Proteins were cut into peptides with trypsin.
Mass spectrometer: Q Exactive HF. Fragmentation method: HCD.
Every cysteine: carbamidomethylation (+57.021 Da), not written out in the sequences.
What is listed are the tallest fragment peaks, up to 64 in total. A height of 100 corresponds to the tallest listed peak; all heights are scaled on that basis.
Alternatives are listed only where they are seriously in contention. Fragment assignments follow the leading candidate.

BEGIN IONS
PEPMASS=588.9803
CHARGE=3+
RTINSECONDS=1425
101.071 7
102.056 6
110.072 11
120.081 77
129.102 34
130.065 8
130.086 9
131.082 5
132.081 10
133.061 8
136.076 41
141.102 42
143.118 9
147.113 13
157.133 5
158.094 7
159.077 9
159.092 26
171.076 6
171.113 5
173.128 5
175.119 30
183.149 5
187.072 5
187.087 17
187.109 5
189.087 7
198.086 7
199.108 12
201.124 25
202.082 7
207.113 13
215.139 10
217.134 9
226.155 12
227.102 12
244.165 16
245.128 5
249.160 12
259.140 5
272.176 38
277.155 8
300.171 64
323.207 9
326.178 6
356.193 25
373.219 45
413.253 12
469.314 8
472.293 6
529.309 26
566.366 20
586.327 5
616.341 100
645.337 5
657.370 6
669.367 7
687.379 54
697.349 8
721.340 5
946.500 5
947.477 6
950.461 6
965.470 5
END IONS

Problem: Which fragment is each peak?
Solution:
- y6, 616.341
- b2, 300.171
- y7, 687.379
- y3, 373.219
- immonium Y, 136.076
- a2, 272.176
- y1, 175.119
- y5, 529.309
- immonium W, 159.092
- y3-NH3, 356.193
- b3, 413.253
- int. IY-CO, 249.160
- int. PT, 199.108
- int. AS, 159.077
- int. IY, 277.155
- y7-H2O, 669.367
- int. ST, 189.087
- int. SN, 202.082
- y1-NH3, 158.094
- int. ST-H2O, 171.076
- int. AS-CO, 131.082
- int. PT-CO, 171.113
- b8, 965.470
- b5-H2O, 645.337
- y2-NH3, 259.140

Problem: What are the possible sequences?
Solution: LWIYSTSNLASGVPTR, probability 99%

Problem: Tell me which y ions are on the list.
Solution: y1, y3, y5, y6 and y7.

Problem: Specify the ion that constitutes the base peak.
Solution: m/z 616.341 corresponds to y6, i.e. the last 6 residues (SGVPTR), charge 1+.

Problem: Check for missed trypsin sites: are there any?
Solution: No missed sites.